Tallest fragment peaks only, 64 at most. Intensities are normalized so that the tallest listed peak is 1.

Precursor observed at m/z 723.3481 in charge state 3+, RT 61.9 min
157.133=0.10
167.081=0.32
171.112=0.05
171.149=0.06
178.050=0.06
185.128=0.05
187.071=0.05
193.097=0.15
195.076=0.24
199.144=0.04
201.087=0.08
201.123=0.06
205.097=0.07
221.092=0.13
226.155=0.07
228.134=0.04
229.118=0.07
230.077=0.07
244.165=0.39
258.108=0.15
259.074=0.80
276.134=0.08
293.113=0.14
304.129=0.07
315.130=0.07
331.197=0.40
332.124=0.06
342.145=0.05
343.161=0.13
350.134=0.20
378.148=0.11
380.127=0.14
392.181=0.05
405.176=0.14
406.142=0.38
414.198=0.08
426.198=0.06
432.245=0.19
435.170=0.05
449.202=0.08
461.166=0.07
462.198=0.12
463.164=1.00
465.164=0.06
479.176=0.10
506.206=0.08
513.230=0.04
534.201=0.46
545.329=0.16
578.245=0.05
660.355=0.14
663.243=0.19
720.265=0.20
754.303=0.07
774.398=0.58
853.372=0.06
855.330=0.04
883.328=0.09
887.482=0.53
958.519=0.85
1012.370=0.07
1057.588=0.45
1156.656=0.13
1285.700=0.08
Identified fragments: 244.165 y2 | 331.197 y3 | 432.245 y4 | 545.329 y5 | 660.355 y6 | 774.398 y7 | 887.482 y8 | 958.519 y9 | 1057.588 y10 | 1156.656 y11 | 1285.700 y12 | 259.074 b2 | 406.142 b3 | 463.164 b4 | 534.201 b5 | 663.243 b6 | 720.265 b7 | 883.328 b8 | 1012.370 b9 | 226.155 y2-H2O | 195.076 b2-CH4SO | 342.145 b3-CH4SO | 378.148 a3 | 435.170 a4 | 506.206 a5 | 855.330 a8 | 157.133 internal AI-CO | 171.112 internal VA | 171.149 internal VV-CO | 185.128 internal AI | 187.071 internal EG | 193.097 internal GY-CO | 199.144 internal VV | 201.087 internal AE | 201.123 internal EV-CO | 205.097 internal FG | 221.092 internal GY | 228.134 internal IN | 229.118 internal EV | 230.077 internal ND | 258.108 internal GAE | 276.134 internal FGA | 293.113 internal YE | 315.130 internal GAEG | 332.124 internal EGY-H2O | 343.161 internal IND | 350.134 internal EGY | 392.181 internal YEV | 405.176 internal FGAE | 414.198 internal AIND | 449.202 internal GYEV | 479.176 internal EGYE
Leading candidate: [Gln->pyro-Glu]-QM[Oxidation]FGAEGYEVVAINDLTSPK
Est. probability: 99%
Chemical formula: C96H146N22O33S
Precursor error: +3.7 ppm
Backbone bonds with an ion: 17 of 19
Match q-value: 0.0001
Protein match: Glyceraldehyde-3-phosphate dehydrogenase (gap, C7GDN3)
Taxon: Roseburia intestinalis
Observed mass: 2167.022 Da

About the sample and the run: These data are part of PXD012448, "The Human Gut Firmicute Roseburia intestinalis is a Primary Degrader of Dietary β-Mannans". Sample source (organism): Roseburia intestinalis L1-82. Mid-exponential cultures; bead-beating lysis, TCA precipitation, SDS-PAGE cut into five slices, in-gel tryptic digestion, C18 ZipTip desalting; nanoLC-MS/MS on Q Exactive; MaxQuant label-free quantification. The sample: strain: L1-82; genome: PRJNA30005; medium: YCFA with 0.5% glucose; time: mid-exponential phase. The peptides result from digestion with trypsin. Fragmentation was carried out by HCD, with Q Exactive as the instrument.